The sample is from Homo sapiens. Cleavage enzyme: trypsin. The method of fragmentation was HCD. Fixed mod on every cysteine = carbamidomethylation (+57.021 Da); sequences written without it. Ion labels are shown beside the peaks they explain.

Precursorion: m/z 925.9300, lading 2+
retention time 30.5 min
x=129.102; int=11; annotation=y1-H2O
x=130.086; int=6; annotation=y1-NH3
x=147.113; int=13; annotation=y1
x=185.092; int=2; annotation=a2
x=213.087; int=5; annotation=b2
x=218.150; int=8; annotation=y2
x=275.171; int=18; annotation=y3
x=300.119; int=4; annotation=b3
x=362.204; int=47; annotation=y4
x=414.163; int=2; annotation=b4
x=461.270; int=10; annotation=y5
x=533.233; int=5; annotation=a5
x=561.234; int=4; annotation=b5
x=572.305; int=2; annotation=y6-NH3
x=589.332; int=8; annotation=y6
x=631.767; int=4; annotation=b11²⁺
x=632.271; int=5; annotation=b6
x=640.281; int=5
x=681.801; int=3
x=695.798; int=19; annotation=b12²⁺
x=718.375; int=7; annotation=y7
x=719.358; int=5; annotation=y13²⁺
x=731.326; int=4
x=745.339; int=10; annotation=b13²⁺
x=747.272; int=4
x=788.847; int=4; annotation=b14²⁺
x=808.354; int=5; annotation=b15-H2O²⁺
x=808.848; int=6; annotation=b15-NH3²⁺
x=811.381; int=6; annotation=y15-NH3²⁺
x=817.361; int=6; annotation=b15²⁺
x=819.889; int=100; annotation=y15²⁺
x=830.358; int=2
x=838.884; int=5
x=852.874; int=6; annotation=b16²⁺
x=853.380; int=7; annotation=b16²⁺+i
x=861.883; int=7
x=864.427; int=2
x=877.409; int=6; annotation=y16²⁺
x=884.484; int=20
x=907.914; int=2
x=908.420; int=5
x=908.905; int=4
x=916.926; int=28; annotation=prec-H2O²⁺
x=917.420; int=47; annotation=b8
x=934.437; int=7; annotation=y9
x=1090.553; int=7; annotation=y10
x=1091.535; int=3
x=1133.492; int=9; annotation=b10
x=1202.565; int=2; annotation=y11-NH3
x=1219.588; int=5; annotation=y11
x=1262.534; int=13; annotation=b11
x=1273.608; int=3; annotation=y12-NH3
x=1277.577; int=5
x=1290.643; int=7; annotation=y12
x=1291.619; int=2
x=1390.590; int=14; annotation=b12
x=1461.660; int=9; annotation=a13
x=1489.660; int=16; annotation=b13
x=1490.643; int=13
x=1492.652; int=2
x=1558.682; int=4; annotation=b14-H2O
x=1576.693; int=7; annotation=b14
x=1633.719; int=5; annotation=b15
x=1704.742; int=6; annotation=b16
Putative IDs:
- PDSNFAERSEEQVSGAK (very high, 99%)
Chemical formula: C76H119N23O31
Calculated monoisotopic mass: 1849.8442 Da
Precursor mass error: +0.7 ppm
From protein: 2-hydroxyacyl-CoA lyase 1 (HACL1, Q9UJ83)
Protein positions: 2-18
Neutral mass: 1849.845 Da
Residues whose order the peaks leave open: S9-E10